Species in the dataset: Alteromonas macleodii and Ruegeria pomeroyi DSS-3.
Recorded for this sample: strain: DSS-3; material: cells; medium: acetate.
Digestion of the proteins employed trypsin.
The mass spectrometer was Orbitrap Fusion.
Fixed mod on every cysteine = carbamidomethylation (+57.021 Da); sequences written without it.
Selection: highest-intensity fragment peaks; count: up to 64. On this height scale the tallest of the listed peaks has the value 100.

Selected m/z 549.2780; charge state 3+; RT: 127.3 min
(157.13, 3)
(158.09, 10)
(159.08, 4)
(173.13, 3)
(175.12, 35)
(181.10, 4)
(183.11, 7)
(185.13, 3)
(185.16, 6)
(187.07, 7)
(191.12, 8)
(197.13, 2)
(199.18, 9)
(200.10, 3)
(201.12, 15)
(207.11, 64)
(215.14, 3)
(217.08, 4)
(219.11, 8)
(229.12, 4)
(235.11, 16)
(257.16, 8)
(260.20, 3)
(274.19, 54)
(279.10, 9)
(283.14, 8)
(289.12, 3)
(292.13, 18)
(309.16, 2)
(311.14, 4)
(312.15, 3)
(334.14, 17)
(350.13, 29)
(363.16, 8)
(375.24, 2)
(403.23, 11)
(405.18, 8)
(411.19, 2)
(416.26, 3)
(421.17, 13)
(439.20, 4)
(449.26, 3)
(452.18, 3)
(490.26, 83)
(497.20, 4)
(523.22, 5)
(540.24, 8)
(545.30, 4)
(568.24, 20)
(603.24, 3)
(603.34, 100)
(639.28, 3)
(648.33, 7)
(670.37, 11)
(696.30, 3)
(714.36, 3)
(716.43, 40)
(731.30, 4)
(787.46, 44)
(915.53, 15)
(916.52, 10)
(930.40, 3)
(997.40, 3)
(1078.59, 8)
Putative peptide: AYDAFYQALISEVR
How sure: 0.99
Modifications: none
Formula: C76H112N18O23
Mass error: -1.6 ppm
Share of listed intensity explained: 87%
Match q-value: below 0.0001
Neutral mass: 1644.812 Da
Peak labels:
(157.13, 3) internal AL-CO
(158.09, 10) y1-NH3+
(159.08, 4) internal DA-CO
(173.13, 3) internal IS-CO
(175.12, 35) y1+
(181.10, 4) ?
(183.11, 7) internal IS-H2O
(185.13, 3) internal AL
(185.16, 6) ?
(187.07, 7) internal DA
(191.12, 8) internal AF-CO
(197.13, 2) ?
(199.18, 9) ?
(200.10, 3) internal QA
(201.12, 15) internal IS
(207.11, 64) a2+
(215.14, 3) ?
(217.08, 4) internal SE
(219.11, 8) internal AF
(229.12, 4) internal EV
(235.11, 16) b2+
(257.16, 8) y2-NH3+
(260.20, 3) ?
(274.19, 54) y2+
(279.10, 9) internal YD
(283.14, 8) internal FY-CO
(289.12, 3) ?
(292.13, 18) internal YQ
(309.16, 2) ?
(311.14, 4) internal FY
(312.15, 3) ?
(334.14, 17) internal DAF
(350.13, 29) b3+
(363.16, 8) internal YQA
(375.24, 2) ?
(403.23, 11) y3+
(405.18, 8) ?
(411.19, 2) ?
(416.26, 3) ?
(421.17, 13) b4+
(439.20, 4) internal FYQ
(449.26, 3) y8-H2O++
(452.18, 3) ?
(490.26, 83) y4+
(497.20, 4) internal YDAF
(523.22, 5) ?
(540.24, 8) a5+
(545.30, 4) ?
(568.24, 20) b5+
(603.24, 3) ?
(603.34, 100) y5+
(639.28, 3) ?
(648.33, 7) ?
(670.37, 11) ?
(696.30, 3) ?
(714.36, 3) ?
(716.43, 40) y6+
(731.30, 4) b6+
(787.46, 44) y7+
(915.53, 15) y8+
(916.52, 10) ?
(930.40, 3) b8+
(997.40, 3) ?
(1078.59, 8) y9+